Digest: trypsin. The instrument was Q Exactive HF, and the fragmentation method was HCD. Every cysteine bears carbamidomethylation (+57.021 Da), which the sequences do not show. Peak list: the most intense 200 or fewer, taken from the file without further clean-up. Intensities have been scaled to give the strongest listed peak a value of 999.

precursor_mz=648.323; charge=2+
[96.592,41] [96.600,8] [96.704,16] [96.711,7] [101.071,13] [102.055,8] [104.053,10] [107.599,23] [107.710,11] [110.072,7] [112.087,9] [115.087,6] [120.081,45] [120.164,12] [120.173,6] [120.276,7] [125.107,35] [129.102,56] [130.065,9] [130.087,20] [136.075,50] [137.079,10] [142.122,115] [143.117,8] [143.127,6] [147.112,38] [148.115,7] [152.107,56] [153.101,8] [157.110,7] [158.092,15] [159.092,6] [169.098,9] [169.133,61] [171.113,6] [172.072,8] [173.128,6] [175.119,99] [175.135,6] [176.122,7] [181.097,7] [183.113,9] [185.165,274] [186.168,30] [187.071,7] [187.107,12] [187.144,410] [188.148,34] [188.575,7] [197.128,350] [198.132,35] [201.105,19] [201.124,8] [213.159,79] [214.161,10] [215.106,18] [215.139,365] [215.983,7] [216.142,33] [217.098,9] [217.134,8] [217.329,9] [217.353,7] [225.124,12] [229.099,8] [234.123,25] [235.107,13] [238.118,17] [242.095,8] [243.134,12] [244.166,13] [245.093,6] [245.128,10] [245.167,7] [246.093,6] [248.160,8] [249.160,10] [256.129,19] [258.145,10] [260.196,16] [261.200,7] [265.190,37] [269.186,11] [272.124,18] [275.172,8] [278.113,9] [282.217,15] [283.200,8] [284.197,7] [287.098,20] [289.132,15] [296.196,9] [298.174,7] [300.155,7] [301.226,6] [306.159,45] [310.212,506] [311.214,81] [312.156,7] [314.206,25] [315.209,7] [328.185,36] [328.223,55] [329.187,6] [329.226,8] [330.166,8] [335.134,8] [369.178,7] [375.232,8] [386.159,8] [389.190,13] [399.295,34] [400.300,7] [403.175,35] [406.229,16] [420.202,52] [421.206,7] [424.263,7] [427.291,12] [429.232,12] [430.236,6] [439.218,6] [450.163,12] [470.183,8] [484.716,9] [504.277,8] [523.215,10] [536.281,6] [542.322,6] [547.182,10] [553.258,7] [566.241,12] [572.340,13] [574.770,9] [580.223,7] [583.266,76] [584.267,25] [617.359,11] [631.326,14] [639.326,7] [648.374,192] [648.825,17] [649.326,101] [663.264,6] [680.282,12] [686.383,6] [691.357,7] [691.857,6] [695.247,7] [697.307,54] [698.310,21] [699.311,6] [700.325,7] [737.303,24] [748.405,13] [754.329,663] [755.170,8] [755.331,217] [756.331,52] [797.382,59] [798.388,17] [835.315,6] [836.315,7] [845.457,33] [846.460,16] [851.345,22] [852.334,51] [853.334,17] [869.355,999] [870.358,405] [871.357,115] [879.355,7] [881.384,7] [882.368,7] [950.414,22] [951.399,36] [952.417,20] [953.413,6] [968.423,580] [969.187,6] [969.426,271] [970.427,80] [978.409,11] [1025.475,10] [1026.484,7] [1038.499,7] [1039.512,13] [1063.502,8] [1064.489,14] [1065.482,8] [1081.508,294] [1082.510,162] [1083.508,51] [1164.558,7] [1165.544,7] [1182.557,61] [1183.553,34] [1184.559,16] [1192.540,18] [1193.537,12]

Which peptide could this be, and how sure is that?
LTLVDGNYNMR (prob. 99%)

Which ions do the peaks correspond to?
104.053 is immonium M; 112.087 is immonium R-NH3; 136.075 is immonium Y; 137.079 is immonium Y 13C; 157.110 is y1-H2O+; 158.092 is y1-NH3+; 172.072 is int(GN); 175.119 is y1+; 176.122 is y1+ 13C; 185.165 is int(LV-CO); 186.168 is int(LV-CO) 13C; 187.144 is a2+; 188.148 is a2+ 13C; 197.128 is b2-H2O+; 198.132 is b2-H2O+ 13C; 213.159 is int(LV); 214.161 is int(LV) 13C; 215.139 is b2+; 216.142 is b2+ 13C; 246.093 is int(NM); 278.113 is int(NY); 287.098 is int(DGN); 289.132 is y2-NH3+; 296.196 is int(TLV-H2O); 306.159 is y2+; 310.212 is b3-H2O+; 311.214 is b3-H2O+ 13C; 314.206 is int(TLV); 315.209 is int(TLV) 13C; 328.185 is int(LVD); 328.223 is b3+; 329.187 is int(LVD) 13C; 329.226 is b3+ 13C; 335.134 is int(GNY); 399.295 is a4+; 400.300 is a4+ 13C; 403.175 is y3-NH3+; 420.202 is y3+; 421.206 is y3+ 13C; 427.291 is b4+; 429.232 is int(TLVD); 430.236 is int(TLVD) 13C; 450.163 is int(DGNY); 484.716 is y8++; 542.322 is b5+; 566.241 is y4-NH3+; 583.266 is y4+; 584.267 is y4+ 13C; 680.282 is y5-NH3+; 697.307 is y5+; 698.310 is y5+ 13C; 699.311 is y5+ 13C2; 737.303 is y6-NH3+; 754.329 is y6+; 755.331 is y6+ 13C; 756.331 is y6+ 13C2; 851.345 is y7-H2O+; 852.334 is y7-NH3+; 853.334 is y7-NH3+ 13C; 869.355 is y7+; 870.358 is y7+ 13C; 871.357 is y7+ 13C2; 950.414 is y8-H2O+; 951.399 is y8-NH3+; 968.423 is y8+; 969.426 is y8+ 13C; 970.427 is y8+ 13C2; 1063.502 is y9-H2O+; 1064.489 is y9-NH3+; 1081.508 is y9+; 1082.510 is y9+ 13C; 1083.508 is y9+ 13C2; 1182.557 is y10+; 1183.553 is y10+ 13C; 1184.559 is y10+ 13C2
Probable co-eluting peptide: VGDPMPFYDQK (2+), giving 147.112 is y1+; 272.124 is b3+; 275.172 is y2+; 369.178 is b4+; 553.258 is y4+; 700.325 is y5+; 797.382 is y6+; 1025.475 is y8+